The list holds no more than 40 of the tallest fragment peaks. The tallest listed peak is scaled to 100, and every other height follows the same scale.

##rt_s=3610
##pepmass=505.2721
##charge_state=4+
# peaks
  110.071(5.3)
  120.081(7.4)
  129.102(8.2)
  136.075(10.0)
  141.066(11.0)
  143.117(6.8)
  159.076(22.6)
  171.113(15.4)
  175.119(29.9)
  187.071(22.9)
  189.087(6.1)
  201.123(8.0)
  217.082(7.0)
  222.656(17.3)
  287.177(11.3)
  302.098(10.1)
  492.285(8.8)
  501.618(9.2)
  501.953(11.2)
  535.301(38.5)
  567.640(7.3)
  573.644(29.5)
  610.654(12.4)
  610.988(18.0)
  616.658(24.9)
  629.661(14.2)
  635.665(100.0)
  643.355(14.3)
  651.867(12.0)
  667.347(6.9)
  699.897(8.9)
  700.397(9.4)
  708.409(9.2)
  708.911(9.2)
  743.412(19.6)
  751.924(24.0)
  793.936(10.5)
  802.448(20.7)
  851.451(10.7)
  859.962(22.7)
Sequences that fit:
* [+42.0106]-EKDTSLYRPALEELRR, 99%
PTMs: acetylation on the N-terminus
Mass error: +0.0 ppm
Share of listed intensity explained: 55%
From protein: 26S proteasome non-ATPase regulatory subunit 2 (PSMD2, Q13200)
Taxon: Homo sapiens
Observed mass: 2017.059 Da
Fragment matches: y1 +R 175.12, y3^2 +LR 222.66, y4^2 +E 287.18, y8^2 492.29, y10^2 +YR 651.87, y11^2 +L 708.41, y12^2 +S 751.92, y12^3 501.62, y13^2 +T 802.45, y13^3 535.30, y14^2 +D 859.96, y14^3 573.64, y10-NH3^2 643.36, y11-NH3^2 699.90, y12-NH3^2 743.41, y13-NH3^2 793.94, y14-NH3^2 851.45, int. TS 189.09, int. SL 201.12, int. DT 217.08, immonium Y 136.08, y12^3 M+1 501.95, y11-NH3^2 M+1 700.40, y11^2 M+1 708.91

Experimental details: Origin (species): Homo sapiens. Fragmentation was done with HCD.